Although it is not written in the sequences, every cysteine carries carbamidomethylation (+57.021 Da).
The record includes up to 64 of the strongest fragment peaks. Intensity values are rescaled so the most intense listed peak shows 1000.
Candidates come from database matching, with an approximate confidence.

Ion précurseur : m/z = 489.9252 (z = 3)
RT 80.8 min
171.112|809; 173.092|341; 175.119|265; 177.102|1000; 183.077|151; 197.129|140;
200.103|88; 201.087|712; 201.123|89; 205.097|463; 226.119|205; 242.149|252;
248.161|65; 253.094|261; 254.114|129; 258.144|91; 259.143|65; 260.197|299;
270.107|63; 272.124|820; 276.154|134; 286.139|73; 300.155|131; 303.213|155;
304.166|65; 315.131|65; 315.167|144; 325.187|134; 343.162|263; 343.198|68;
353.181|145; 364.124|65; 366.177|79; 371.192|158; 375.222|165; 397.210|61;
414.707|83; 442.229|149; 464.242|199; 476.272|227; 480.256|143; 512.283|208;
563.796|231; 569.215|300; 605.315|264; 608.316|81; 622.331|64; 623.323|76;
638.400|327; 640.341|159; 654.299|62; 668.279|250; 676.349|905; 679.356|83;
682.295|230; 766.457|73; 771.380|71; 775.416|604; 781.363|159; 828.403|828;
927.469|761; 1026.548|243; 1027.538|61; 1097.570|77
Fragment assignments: 260.197 [y2]; 375.222 [y3]; 512.283 [y4]; 640.341 [y5]; 771.380 [y6]; 828.403 [y7]; 414.707 [y7^2]; 927.469 [y8]; 464.242 [y8^2]; 1026.548 [y9]; 1097.570 [y10]; 171.112 [b2]; 300.155 [b3]; 371.192 [b4]; 442.229 [b5]; 622.331 [y5-18]; 353.181 [b4-18]; 343.198 [a4]; 242.149 [internal AAV]; 254.114 [internal AEA-18]; 272.124 [internal AEA]; 343.162 [internal AEAA]; 366.177 [internal HDI]
Candidate: VAEAAVVGMQHDIK [firm]
Precursor mass error: -0.9 ppm; Explained intensity: 41%; From protein: Acetyl-coenzyme A synthetase 1 (acsA1, Q9I558); Observed mass: 1466.754 Da
Apparently also in the isolation window: GFVAESLEK (2+), giving 205.097 [b2]; 276.154 [y2]; 304.166 [b3]; 476.272 [y4]; 605.315 [y5]; 676.349 [y6]; 775.416 [y7]

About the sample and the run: Material from Pseudomonas aeruginosa PAO1 was analysed. Conditions of this sample: material: cells; medium: M9 minimal medium; time: 16 h (mid-log phase). Protease for the digest: trypsin. Mass spectrometer: Q Exactive.